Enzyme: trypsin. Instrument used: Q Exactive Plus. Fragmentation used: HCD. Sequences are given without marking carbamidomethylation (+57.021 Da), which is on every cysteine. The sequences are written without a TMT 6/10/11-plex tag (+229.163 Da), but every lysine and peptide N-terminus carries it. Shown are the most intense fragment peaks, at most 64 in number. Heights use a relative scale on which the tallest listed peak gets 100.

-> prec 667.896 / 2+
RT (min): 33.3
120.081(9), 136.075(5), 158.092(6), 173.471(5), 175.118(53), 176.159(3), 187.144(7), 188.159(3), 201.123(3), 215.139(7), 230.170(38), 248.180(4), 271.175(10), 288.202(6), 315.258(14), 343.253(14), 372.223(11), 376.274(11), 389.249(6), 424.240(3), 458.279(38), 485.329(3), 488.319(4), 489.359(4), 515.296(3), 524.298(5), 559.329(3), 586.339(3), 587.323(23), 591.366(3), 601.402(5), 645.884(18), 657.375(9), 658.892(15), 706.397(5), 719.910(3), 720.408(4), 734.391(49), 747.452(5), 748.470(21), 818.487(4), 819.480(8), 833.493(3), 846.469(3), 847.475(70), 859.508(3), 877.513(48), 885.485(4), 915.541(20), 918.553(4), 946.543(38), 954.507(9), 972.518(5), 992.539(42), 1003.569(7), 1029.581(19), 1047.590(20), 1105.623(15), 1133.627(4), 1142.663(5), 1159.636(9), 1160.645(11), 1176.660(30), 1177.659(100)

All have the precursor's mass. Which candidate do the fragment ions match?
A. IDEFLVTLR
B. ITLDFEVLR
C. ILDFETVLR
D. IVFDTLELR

Chosen: A (IDEFLVTLR). Matched b and y ions: 15 for A, 6 for B, 7 for C and 6 for D.

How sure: 99%
Annotation: 120.081 -> Imm-F, 158.092 -> y1-NH3, 175.118 -> y1, 187.144 -> internal TL-CO, 201.123 -> internal VT, 215.139 -> internal TL, 230.170 -> intact tag, 271.175 -> y2-NH3, 288.202 -> y2, 315.258 -> a1, 343.253 -> b1, 372.223 -> y3-NH3, 389.249 -> y3, 458.279 -> b2, 488.319 -> y4, 559.329 -> a3, 587.323 -> b3, 601.402 -> y5, 658.892 -> precursor-H2O++, 706.397 -> a4, 734.391 -> b4, 748.470 -> y6, 819.480 -> a5, 847.475 -> b5, 859.508 -> y7-H2O, 877.513 -> y7, 918.553 -> a6, 946.543 -> b6, 992.539 -> y8, 1029.581 -> b7-H2O, 1047.590 -> b7, 1142.663 -> b8-H2O